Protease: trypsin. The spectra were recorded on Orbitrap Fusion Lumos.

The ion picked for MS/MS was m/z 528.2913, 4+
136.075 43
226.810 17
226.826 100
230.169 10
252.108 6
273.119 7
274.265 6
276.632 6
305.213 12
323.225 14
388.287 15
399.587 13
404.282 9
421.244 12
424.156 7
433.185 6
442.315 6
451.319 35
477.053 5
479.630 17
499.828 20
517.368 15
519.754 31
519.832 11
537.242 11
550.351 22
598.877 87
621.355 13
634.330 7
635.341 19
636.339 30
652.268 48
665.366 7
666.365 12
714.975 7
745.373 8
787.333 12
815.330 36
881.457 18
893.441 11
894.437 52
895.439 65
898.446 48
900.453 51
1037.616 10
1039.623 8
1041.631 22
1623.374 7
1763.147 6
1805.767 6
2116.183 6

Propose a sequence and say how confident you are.
HNDGLDYVPTDK[TMTpro]K[TMTpro] (confidence 99%)

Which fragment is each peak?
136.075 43 imm Y
226.810 17 none
226.826 100 none
230.169 10 none
252.108 6 b2
273.119 7 none
274.265 6 none
276.632 6 none
305.213 12 cleaved tag
323.225 14 none
388.287 15 none
399.587 13 y5+++
404.282 9 none
421.244 12 none
424.156 7 b4
433.185 6 none
442.315 6 y2++
451.319 35 y1
477.053 5 none
479.630 17 none
499.828 20 y3++
517.368 15 none
519.754 31 none
519.832 11 none
537.242 11 b5
550.351 22 y4++
598.877 87 y5++
621.355 13 none
634.330 7 none
635.341 19 none
636.339 30 none
652.268 48 b6
665.366 7 none
666.365 12 none
714.975 7 none
745.373 8 none
787.333 12 a7
815.330 36 b7
881.457 18 none
893.441 11 none
894.437 52 none
895.439 65 none
898.446 48 none
900.453 51 none
1037.616 10 none
1039.623 8 none
1041.631 22 none
1623.374 7 none
1763.147 6 none
1805.767 6 none
2116.183 6 none

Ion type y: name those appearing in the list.
y1, y2, y3, y4 and y5.